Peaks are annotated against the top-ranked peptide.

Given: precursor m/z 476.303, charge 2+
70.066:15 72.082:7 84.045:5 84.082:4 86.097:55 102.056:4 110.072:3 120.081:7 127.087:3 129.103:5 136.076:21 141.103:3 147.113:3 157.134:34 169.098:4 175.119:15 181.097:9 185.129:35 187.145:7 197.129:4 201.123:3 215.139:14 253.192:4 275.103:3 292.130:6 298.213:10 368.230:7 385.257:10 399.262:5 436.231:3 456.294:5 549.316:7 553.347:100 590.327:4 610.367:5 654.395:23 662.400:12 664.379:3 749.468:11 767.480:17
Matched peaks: 553.347 is y5; 86.097 is immonium L/I; 185.129 is b2; 157.134 is a2; 654.395 is y6; 767.480 is y7; 70.066 is immonium P; 175.119 is y1; 215.139 is internal LT; 749.468 is y7-H2O; 298.213 is b3; 385.257 is y3; 187.145 is internal LT-CO; 368.230 is y3-NH3; 456.294 is y4; 399.262 is b4; 169.098 is internal PA; 197.129 is internal LT-H2O; 141.103 is internal PA-CO
Ranked matches:
* ALLTPAPLR	99%
Elemental formula: C44H78N12O11; Calculated monoisotopic mass: 950.5913 Da; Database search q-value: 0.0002; Organism: Sordaria macrospora; Order taken from the database: A1-L2, P7-L8

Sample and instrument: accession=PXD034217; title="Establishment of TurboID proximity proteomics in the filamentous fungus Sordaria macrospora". The sample derives from Sordaria macrospora. Conditions of this sample: material: mycelium; medium: Sordaria Westergaard's medium with 50 nM biotin and 40 mg/L arginine; time: 4 days growth; treatment: biotin boost 10 µM, 30 min; extract: biotin affinity purification (Strep-Tactin). Proteolytic enzyme: trypsin. Recorded on Q Exactive HF. Multiply charged fragments may be listed at their singly charged m/z, since the data were charge-deconvoluted.